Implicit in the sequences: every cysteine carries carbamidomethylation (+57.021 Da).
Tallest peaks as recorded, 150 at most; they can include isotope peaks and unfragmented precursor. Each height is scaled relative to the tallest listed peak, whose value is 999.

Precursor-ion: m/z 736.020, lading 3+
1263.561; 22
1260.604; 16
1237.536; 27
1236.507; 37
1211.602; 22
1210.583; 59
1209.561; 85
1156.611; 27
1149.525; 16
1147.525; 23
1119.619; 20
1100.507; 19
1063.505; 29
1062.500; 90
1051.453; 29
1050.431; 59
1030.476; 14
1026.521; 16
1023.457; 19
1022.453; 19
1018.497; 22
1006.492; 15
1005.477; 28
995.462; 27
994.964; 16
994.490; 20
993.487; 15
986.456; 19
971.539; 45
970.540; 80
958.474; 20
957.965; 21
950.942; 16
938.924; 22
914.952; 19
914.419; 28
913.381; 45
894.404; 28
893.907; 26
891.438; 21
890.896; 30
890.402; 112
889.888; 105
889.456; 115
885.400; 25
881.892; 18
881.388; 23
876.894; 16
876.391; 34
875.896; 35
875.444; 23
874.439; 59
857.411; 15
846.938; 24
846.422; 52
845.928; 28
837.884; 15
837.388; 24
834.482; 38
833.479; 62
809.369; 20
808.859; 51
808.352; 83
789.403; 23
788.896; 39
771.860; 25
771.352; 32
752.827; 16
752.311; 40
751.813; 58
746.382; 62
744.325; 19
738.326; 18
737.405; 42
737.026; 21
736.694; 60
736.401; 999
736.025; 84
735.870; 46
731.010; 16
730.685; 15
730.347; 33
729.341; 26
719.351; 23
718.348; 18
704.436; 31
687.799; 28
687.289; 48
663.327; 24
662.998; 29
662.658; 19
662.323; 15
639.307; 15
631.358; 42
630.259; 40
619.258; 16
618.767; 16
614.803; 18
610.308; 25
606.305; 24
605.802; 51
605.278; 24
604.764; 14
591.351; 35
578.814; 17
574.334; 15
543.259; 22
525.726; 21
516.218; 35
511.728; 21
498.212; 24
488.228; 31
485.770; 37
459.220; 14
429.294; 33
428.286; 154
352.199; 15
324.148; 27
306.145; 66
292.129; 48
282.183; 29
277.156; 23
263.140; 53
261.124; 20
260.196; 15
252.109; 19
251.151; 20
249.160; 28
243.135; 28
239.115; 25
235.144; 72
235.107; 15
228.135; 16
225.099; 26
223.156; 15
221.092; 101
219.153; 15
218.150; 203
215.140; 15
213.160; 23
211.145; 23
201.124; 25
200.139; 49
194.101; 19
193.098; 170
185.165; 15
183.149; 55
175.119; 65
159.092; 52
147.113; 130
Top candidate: GYASHNGPEHWHELYPIAK (prob. 0.99)
Matched intensity: 46%
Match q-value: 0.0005
Protein: Carbonic anhydrase 3 (Ca3, P14141)
Residues: 6-24
Organism: Rattus norvegicus
Specificity: one end was not made by the enzyme
Fragment annotation: y2 = 218.150, a2 = 193.098, y4 = 428.286, y1 = 147.113, b15(2+) = 889.888, b2 = 221.092, precursor(3+) = 736.025, b14(2+) = 808.352, y8 = 970.540, y7 = 833.479, b10 = 1050.431, b13(2+) = 751.813, int. PI-CO = 183.149, imm(W) = 159.092, y14(2+) M+1 = 846.422, b14(2+) M+1 = 808.859, y2-H2O = 200.139, b3 = 292.129, b7 = 687.289, y8 M+1 = 971.539, b9 = 913.381, b13(2+) M+1 = 752.311, b6 = 630.259, y13(2+) = 788.896, y7 M+1 = 834.482, y8(2+) = 485.770, b11 = 1236.507, b5 = 516.218, y5 = 591.351, y4 M+1 = 429.294, precursor-NH3(3+) = 730.347, y6 = 704.436, a5 = 488.228, int. PIA = 282.183, y17(3+) M+1 = 662.998, y14(2+) = 845.928, int. EL = 243.135, int. LY-CO = 249.160, y9 = 1156.611, int. HW = 324.148, b17(2+) M+1 = 995.462, int. SH = 225.099, y2-NH3 = 201.124, b5-H2O = 498.212, y17(3+) M+2 = 663.327, b15-NH3(2+) = 881.388, y13(2+) M+1 = 789.403, int. LY = 277.156, int. PI = 211.145, int. HELY = 543.259, b10(2+) = 525.726, y16(2+) = 957.965, int. YP = 261.124, y16(2+) M+1 = 958.474, y17(3+) = 662.658, b17-NH3(2+) = 986.456, a2 M+1 = 194.101, int. HN = 252.109, b15-NH3(2+) M+1 = 881.892, y9(2+) = 578.814, b11(2+) = 618.767, b17(2+) = 994.964, int. YA = 235.107, int. EL-CO = 215.140, y2 M+1 = 219.153, y17(2+) = 993.487, precursor-NH3(3+) M+1 = 730.685, y5-NH3 = 574.334, b18(2+) = 1030.476

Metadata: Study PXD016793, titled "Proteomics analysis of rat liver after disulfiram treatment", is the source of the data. Source organism: Rattus norvegicus. Experimental condition: strain: Sprague-Dawley; material: liver; treatment: disulfiram; dose: 100 mg/kg body weight; medium: standard diet; time: 12 weeks. The digestion used trypsin. The fragmentation method was HCD, and the measurements were made on Q Exactive.